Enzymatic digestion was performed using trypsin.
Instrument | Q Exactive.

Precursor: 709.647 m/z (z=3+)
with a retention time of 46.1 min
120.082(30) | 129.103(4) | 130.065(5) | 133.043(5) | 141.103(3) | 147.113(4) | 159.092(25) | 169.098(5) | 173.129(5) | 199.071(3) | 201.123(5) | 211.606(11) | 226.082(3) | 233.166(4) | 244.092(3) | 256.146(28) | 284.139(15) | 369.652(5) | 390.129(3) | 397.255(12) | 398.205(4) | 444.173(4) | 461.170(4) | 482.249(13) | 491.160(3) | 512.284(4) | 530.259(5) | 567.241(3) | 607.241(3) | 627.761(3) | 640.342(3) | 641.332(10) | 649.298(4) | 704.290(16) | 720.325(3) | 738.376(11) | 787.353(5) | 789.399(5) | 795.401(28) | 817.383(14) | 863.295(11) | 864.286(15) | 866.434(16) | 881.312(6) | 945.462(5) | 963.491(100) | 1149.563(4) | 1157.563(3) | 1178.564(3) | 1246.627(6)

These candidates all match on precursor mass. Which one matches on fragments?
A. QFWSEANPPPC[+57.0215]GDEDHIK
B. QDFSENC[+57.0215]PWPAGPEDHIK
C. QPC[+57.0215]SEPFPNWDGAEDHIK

Option B. Count of matched b and y ions: 4 for A, 15 for B and 4 for C.

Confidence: 99%
Ions assigned:
  120.082 imm(F)
  129.103 y(1)-H2O
  133.043 imm(C(cam))
  141.103 internal-PA-CO
  147.113 y(1)
  159.092 imm(W)
  169.098 internal-PA
  226.082 b(2)-H2O
  244.092 b(2)
  256.146 internal-PW-CO
  284.139 internal-PW
  397.255 y(3)
  398.205 y(7)++
  444.173 internal-C[+57.0215]PW
  461.170 b(4)-NH3
  482.249 y(9)++
  491.160 internal-SENC[+57.0215]
  512.284 y(4)
  567.241 internal-PAGPED
  607.241 b(5)
  641.332 y(5)
  738.376 y(6)
  795.401 y(7)
  863.295 b(7)-H2O
  864.286 b(7)-NH3
  866.434 y(8)
  881.312 b(7)
  945.462 y(9)-H2O
  963.491 y(9)
  1149.563 y(10)
  1246.627 y(11)